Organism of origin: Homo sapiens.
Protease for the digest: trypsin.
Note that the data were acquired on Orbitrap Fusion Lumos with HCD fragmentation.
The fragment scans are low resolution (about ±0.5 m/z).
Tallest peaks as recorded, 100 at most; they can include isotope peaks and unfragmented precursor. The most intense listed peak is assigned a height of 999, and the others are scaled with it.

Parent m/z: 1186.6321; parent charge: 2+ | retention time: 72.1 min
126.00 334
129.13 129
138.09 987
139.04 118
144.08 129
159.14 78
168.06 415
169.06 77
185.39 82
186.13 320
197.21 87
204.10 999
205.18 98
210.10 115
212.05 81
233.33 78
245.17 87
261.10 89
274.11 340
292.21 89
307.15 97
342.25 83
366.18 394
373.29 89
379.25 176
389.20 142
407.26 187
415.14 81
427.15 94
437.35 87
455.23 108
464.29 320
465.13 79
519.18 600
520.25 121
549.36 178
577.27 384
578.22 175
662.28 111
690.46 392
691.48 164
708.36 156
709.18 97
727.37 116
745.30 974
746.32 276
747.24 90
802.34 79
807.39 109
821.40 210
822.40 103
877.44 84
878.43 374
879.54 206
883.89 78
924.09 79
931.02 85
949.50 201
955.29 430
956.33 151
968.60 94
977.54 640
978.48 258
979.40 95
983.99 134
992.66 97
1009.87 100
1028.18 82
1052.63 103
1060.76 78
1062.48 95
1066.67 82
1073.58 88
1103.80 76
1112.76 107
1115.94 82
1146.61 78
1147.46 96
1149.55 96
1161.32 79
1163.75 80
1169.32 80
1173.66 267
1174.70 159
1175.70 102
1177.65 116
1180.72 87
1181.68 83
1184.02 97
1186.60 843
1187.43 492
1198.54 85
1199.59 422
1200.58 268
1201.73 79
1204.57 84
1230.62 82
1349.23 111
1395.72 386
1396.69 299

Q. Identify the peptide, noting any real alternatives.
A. AVVHGILMGVPVPFPIPEPDGCK
Match probability: 99%

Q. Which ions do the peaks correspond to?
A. 307.15 y3+, 519.18 y5+, 745.30 y7+, 1199.59 y11+, 1395.72 y13+, 407.26 b4+, 464.29 b5+, 577.27 b6+, 690.46 b7+, 821.40 b8+, 878.43 b9+, 977.54 b10+, 1173.66 b12+, 129.13 y1-H2O+, 389.20 b4-H2O+, 379.25 a4+, 549.36 a6+, 949.50 a10+, 955.29 y9+ or y18++, 1177.65 prec-H2O++, 465.13 b5+ iso1, 520.25 y5+ iso1, 578.22 b6+ iso1, 691.48 b7+ iso1, 746.32 y7+ iso1, 822.40 b8+ iso1, 879.54 b9+ iso1, 978.48 b10+ iso1, 1174.70 b12+ iso1, 1200.58 y11+ iso1, 1396.69 y13+ iso1

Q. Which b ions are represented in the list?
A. b4, b5, b6, b7, b8, b9, b10 and b12.

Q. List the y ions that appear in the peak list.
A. y3, y5, y7, y11 and y13.